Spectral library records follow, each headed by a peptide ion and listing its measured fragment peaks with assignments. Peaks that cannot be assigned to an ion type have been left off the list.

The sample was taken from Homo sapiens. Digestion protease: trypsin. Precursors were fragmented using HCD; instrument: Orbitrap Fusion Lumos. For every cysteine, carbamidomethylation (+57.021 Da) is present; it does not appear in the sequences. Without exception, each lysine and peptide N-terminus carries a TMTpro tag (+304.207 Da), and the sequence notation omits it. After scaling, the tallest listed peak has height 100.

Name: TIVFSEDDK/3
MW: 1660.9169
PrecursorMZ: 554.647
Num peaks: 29
120.08 57 imm F
189.09 11 internal SE-28
199.07 6 internal SE-18
207.11 5 internal FS-28
217.08 12 internal SE
217.10 7 internal FS-18
235.11 5 internal FS
283.68 2 y2^2+
305.21 8 cleaved tag
332.11 6 internal SED
406.26 22 b1
451.32 37 y1
491.35 7 a2
501.34 7 b2-18
519.35 67 b2
566.35 31 y2
590.42 9 a3
618.41 100 b3
663.36 4 y3-18
681.37 45 y3
737.49 5 a4
765.48 22 b4
792.41 7 y4-18
810.42 11 y4
834.50 12 b5-18
852.51 6 b5
879.44 4 y5-18
897.45 12 y5
1044.52 3 y6
How sure: almost certain, 99%

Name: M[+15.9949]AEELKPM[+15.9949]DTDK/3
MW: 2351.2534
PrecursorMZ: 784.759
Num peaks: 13
305.21 11 cleaved tag
451.32 19 y1
566.35 6 y2
663.88 21 b6^2+
667.39 18 y3
717.37 6 b4-64
763.43 100 prec-64^3+
781.37 5 b4
782.42 5 y4
830.46 6 b5-64
894.46 7 b5
962.51 36 y6-64
1026.51 21 y6
How sure: almost certain, 99%

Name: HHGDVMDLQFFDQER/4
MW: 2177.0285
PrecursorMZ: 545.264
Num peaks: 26
110.07 3 imm H
120.08 35 imm F
175.12 7 y1
290.17 3 b2^2+
304.16 2 y2
318.68 4 b3^2+
376.19 27 b4^2+
414.28 2 a1
415.19 3 y3-17
425.73 28 b5^2+
432.22 17 y3
442.27 10 b1
491.25 9 b6^2+
530.22 2 y4-17
539.76 6 b7-18^2+
547.25 21 y4
548.76 100 b7^2+
579.33 4 b2
605.30 11 b8^2+
669.33 6 b9^2+
694.32 28 y5
751.38 2 b4
841.38 30 y6
952.42 7 y7-17
969.44 2 y7
1096.52 3 b7
How sure: almost certain, 99%

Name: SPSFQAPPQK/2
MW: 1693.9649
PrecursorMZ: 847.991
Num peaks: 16
305.21 9 cleaved tag
364.25 6 a1
392.25 50 b1
451.32 19 y1
576.33 9 b3
579.38 12 y2
676.43 54 y3
723.40 7 b4
773.48 100 y4
844.52 17 y5
851.46 40 b5
894.50 8 a6
922.50 48 b6
1019.55 12 b7
1119.65 11 y7
1303.73 26 y9
How sure: almost certain, 99%